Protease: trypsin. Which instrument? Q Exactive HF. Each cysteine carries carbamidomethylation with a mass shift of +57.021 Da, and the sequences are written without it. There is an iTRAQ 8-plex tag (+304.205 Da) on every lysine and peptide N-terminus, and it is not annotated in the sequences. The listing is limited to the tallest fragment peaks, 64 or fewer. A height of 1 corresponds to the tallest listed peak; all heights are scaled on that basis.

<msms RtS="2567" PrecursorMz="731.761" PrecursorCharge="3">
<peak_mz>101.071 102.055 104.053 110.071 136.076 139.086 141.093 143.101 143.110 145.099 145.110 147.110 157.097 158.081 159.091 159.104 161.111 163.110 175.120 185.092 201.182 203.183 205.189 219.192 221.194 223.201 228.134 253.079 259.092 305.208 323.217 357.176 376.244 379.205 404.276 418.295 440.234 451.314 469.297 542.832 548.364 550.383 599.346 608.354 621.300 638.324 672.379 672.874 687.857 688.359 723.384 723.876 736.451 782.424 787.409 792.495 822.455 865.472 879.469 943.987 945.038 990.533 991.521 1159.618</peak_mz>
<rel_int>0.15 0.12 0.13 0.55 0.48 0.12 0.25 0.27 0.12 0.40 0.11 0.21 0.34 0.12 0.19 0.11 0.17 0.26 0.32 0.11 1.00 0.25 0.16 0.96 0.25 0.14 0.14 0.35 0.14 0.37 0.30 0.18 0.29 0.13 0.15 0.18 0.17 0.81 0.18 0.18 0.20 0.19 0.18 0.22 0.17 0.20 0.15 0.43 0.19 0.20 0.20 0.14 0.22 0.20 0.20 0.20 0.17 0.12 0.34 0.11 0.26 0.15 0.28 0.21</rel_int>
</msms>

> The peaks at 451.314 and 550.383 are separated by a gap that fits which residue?
Here the gap is 99.069, a match for valine (V) with its residue mass of 99.068.

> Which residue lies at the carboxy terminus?
Lysine (K).

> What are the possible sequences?
AKEFMELGEVK (99%)

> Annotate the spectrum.
E immonium: 102.055
M immonium: 104.053
b1: 376.244
y1: 451.314
b3(2+): 469.297
b4(2+): 542.832
y2: 550.383
b5-H2O(2+): 599.346
b5(2+): 608.354
b6(2+): 672.874
y4: 736.451
b9(2+): 822.455

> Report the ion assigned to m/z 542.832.
The ion b4(2+) accounts for m/z 542.832: the first 4 residues (AKEF), charge 2+.